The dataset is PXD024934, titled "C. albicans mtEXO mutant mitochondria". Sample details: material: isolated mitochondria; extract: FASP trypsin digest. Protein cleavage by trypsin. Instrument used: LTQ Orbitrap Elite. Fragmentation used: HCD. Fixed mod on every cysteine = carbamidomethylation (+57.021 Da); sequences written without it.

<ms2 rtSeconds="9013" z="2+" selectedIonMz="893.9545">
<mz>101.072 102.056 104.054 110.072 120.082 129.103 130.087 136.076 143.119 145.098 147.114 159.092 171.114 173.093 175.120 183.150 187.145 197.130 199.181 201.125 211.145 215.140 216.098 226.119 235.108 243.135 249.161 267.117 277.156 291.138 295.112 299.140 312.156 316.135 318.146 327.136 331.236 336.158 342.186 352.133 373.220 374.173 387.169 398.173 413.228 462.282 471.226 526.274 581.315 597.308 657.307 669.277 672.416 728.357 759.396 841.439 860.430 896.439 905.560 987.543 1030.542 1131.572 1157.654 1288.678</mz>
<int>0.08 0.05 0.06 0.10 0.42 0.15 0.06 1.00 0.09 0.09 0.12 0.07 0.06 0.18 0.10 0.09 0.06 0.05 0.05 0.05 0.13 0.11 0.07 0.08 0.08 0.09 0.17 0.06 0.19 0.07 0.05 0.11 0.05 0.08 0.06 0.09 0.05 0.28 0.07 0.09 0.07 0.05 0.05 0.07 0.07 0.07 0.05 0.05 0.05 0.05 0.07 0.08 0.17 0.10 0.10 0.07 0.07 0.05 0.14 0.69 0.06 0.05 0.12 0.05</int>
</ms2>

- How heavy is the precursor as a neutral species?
  Neutral mass: 1785.894 Da; formula: (m/z − 1.00728) × 2.

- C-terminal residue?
  Lysine (K).

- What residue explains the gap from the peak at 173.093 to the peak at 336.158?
  The gap equals 163.065 and corresponds to tyrosine (Y), which has a residue mass of 163.063.

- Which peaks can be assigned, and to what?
  y1 +K	147.114
y3 +AL	331.236
y4 +M	462.282
y6 +PL	672.416
y9 +PMS	987.543
y11 +GI	1157.654
b2 +TA	173.093
b3 +Y	336.158
y1-H2O	129.103
y1-NH3	130.087
b3-H2O	318.146
b6-H2O	669.277
a2	145.098
internal-GI-CO	143.119
internal-GI	171.114
internal-IP-CO	183.150
internal-IP	211.145
internal-AY	235.108
internal-YM-CO	267.117
internal-YM	295.112
internal-YY-CO	299.140
internal-PMS	316.135
internal-YY	327.136
internal-IPM	342.186
internal-YMG	352.133
internal-AYY	398.173
internal-PLMA	413.228
internal-PMSPL	526.274
Imm-M	104.054
Imm-Y	136.076

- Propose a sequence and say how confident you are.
  TAYYMGIPMSPLMALK (0.99)

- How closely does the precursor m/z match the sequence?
  Against the calculated m/z of 893.9507, the error is +4.3 ppm.

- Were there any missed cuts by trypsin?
  Missed cleavages: none.